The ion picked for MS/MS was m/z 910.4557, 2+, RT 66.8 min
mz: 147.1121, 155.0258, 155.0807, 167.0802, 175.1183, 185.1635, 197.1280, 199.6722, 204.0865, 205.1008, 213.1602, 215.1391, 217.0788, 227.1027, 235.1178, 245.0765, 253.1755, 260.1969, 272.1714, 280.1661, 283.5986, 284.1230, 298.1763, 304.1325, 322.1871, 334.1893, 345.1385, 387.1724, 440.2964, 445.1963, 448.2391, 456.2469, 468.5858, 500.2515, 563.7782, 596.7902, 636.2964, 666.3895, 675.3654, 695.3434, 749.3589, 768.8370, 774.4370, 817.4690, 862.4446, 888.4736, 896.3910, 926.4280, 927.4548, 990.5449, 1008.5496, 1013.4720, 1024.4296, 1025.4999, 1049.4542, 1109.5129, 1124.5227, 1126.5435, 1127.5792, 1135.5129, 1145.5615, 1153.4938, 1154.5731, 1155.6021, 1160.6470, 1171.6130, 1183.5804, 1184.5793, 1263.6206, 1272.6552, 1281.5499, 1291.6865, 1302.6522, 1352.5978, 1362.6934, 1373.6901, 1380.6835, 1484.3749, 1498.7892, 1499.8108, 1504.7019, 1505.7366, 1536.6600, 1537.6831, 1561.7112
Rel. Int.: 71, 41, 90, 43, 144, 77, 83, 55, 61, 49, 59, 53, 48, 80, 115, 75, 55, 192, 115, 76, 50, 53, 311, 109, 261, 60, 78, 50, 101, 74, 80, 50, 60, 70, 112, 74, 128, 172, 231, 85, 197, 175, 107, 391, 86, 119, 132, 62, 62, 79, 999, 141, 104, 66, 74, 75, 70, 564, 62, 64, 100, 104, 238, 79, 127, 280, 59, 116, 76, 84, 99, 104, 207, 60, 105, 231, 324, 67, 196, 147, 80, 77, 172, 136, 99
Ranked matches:
- LTTMAMYPHVTQADLK (99%)
Precursor error: -2.2 ppm | Explained intensity: 31% | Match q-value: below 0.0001 | Protein: Mitochondrial Rho GTPase 1 (RHOT1, Q8IXI2) | Protein positions: 573-588 | Precursor neutral mass: 1818.897 Da
Matched peaks: 147.1121 (y1), 197.1280 (b2-H2O), 215.1391 (b2), 260.1969 (y2), 298.1763 (b3-H2O), 304.1325 (internal TMA), 334.1893 (internal PHV), 456.2469 (y8^2), 500.2515 (b5-H2O), 675.3654 (y6), 774.4370 (y7), 990.5449 (y9-H2O), 1008.5496 (y9), 1154.5731 (y10-NH3), 1171.6130 (y10), 1302.6522 (y11), 1373.6901 (y12)

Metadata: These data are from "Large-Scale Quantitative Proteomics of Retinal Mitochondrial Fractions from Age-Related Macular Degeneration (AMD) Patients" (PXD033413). The sample comes from Homo sapiens. Experimental condition: material: retinal pigment epithelium, organelle-enriched fraction; clinical group: early AMD (Minnesota Grading System stage 2). The proteins were cleaved with trypsin. The peptides were measured on Orbitrap Fusion Lumos.